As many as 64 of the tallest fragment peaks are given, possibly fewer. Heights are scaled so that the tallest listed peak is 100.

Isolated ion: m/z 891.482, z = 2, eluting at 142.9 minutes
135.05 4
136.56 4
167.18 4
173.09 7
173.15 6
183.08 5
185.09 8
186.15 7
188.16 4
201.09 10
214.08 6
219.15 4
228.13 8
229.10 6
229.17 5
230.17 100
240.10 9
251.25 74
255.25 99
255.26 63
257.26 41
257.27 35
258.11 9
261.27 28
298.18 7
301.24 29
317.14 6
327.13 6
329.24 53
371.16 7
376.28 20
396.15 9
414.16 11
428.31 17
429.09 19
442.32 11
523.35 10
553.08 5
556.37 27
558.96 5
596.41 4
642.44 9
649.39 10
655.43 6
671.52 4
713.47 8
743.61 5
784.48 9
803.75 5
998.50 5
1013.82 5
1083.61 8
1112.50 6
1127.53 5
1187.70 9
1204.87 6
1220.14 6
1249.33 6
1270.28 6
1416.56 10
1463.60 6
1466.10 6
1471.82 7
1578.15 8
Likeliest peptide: (tmt)-VVQVEEC(cam)WFK(tmt) 0.90
Chemical formula: C77[13C]8H130N16[15N]2O21S
Explained intensity: 30%
Bond coverage: 7 of 9
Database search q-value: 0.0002
Taxon: Cyprinodon variegatus
Order not fixed by the main ion series: E6-W8
Identified fragments: 230.17 -> cleaved tag | 301.24 -> a(1) | 329.24 -> b(1) | 376.28 -> y(1) | 428.31 -> b(2) | 523.35 -> y(2) | 556.37 -> b(3) | 655.43 -> b(4) | 784.48 -> b(5) | 998.50 -> y(5) | 1127.53 -> y(6)

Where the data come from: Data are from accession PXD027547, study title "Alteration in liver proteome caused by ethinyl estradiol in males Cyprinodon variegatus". Species: Cyprinodon variegatus. Sample details: run type: fraction series; material: liver; sex: male; TMT mix: 5 ethinyl estradiol 100 ng/L pools and 5 solvent control (DMSO) pools; time: 7 days exposure. The protease used was trypsin. MS/MS acquired on LTQ Orbitrap Elite.